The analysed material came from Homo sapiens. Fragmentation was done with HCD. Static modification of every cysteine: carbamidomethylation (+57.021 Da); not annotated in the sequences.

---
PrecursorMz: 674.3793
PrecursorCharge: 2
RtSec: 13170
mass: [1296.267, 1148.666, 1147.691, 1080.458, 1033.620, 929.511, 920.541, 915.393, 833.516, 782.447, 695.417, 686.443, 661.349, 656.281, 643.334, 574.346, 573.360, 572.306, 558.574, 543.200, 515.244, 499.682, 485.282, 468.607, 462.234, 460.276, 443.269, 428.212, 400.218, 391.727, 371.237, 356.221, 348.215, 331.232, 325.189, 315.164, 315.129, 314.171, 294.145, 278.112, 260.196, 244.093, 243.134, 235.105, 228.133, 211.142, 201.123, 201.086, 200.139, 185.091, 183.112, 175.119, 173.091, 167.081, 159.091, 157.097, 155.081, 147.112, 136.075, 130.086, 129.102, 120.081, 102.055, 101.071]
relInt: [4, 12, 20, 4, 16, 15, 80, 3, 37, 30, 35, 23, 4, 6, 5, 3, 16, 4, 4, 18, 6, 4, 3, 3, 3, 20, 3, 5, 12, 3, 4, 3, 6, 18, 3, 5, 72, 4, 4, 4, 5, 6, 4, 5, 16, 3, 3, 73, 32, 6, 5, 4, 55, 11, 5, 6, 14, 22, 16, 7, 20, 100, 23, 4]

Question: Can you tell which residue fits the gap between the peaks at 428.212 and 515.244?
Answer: Between the peaks lies a gap of 87.032, matching serine (S), for which the residue mass is 87.032.

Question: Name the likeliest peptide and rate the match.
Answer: AENLSFLLEALK (99%)

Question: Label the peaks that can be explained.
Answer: immonium F = 120.08, y8 = 920.54, b2 = 201.09, b3 = 315.13, a2 = 173.09, y7 = 833.52, NL-CO internal = 200.14, y6 = 686.44, immonium E = 102.06, y1 = 147.11, y1-H2O = 129.10, y4 = 460.28, y3 = 331.23, NL internal = 228.13, y5 = 573.36, y9 = 1033.62, a4 = 400.22, y1-NH3 = 130.09, EN internal = 244.09, b5 = 515.24, SF internal = 235.11, NLS internal = 315.16, y2 = 260.20, b4 = 428.21, LS-H2O internal = 183.11, LEA internal = 314.17, LE internal = 243.13, NLSF internal = 462.23, LS internal = 201.12

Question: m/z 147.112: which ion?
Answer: m/z 147.112 = y1; the last residue (K), charge 1+.

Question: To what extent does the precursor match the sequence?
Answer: Against the calculated m/z of 674.3796, the error is -0.4 ppm.

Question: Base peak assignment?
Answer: mz=120.081; ion=immonium F; description=the immonium ion of phenylalanine

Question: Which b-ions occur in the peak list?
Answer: b2, b3, b4 and b5.